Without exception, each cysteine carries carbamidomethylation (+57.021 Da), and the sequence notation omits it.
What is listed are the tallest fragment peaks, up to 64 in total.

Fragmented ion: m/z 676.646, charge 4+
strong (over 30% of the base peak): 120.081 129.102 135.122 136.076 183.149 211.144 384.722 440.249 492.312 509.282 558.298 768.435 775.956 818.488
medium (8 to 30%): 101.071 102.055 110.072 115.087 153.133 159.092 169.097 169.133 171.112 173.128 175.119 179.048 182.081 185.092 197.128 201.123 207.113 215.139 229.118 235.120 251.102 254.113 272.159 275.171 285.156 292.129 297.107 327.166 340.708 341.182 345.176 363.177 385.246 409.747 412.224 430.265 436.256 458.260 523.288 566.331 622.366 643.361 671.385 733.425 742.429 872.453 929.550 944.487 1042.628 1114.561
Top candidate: SKR[+0.9840]PIPISTTAPPIQSPLPVIPHQK
Est. probability: 0.25
Next best: SKRPIPISTTAPPIQSPLPVIPHQK picked at isotope +1 - 0.05
Either deamidation, or the instrument picked a heavier isotope.
Assignments, taking the likeliest candidate: 101.07 immonium Q; 110.07 immonium H; 129.10 y1-H2O; 275.17 y2; 340.71 b6++; 363.18 internal-PHQ; 409.75 y7++; 436.26 internal-PPIQ; 509.28 y4; 523.29 internal-PPIQS; 566.33 b5-NH3; 622.37 y5; 775.96 y14++; 818.49 y7

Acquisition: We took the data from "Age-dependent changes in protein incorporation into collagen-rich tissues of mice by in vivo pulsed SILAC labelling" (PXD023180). The sample is from Mus musculus. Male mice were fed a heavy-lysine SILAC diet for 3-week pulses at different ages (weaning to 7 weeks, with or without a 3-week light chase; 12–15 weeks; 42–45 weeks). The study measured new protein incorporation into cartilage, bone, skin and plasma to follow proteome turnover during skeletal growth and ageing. Sample details: treatment: pulsed SILAC heavy lysine diet. Cleaved with trypsin. Fragmentation | HCD.